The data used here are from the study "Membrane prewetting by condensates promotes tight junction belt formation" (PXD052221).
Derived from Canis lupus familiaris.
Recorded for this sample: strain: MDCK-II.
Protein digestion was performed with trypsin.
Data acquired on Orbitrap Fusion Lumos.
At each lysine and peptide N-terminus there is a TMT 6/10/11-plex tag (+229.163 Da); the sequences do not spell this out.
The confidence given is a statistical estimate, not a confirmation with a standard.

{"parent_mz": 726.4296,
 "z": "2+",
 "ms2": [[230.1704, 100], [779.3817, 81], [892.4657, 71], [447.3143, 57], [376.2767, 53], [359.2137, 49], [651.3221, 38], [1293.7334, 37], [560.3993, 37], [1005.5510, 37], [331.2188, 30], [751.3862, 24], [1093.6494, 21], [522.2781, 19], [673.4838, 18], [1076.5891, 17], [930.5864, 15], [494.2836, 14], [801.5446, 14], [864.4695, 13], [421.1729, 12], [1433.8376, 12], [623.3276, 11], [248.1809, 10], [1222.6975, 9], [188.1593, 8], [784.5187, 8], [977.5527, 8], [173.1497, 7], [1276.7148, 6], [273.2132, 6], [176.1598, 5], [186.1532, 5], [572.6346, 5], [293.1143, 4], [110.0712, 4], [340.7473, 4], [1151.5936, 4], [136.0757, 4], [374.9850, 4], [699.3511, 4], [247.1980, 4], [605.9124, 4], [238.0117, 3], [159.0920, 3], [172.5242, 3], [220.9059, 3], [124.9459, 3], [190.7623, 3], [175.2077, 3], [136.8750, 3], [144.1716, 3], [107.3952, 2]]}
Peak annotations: 376.2767 is y1, 447.3143 is y2, 560.3993 is y3, 673.4838 is y4, 801.5446 is y5, 930.5864 is y6, 1093.6494 is y7, 359.2137 is b1, 522.2781 is b2, 651.3221 is b3, 779.3817 is b4, 892.4657 is b5, 1005.5510 is b6, 1076.5891 is b7, 784.5187 is y5-17, 331.2188 is a1, 494.2836 is a2, 623.3276 is a3, 751.3862 is a4, 864.4695 is a5, 977.5527 is a6, 293.1143 is int(YE), 421.1729 is int(YEQ), 136.0757 is immonium Y, 230.1704 is whole tag
Peptide call: EYEQLIAK
Certainty: 99%
Modifications: only the fixed ones | Theoretical neutral mass: 1450.8437 Da | Precursor error: +0.6 ppm | Explained intensity: 82% | Bonds covered: 7 of 7 | Protein match: Keratin, type I cytoskeletal 9 (KRT9, P35527) | Order not fixed by the main ion series: none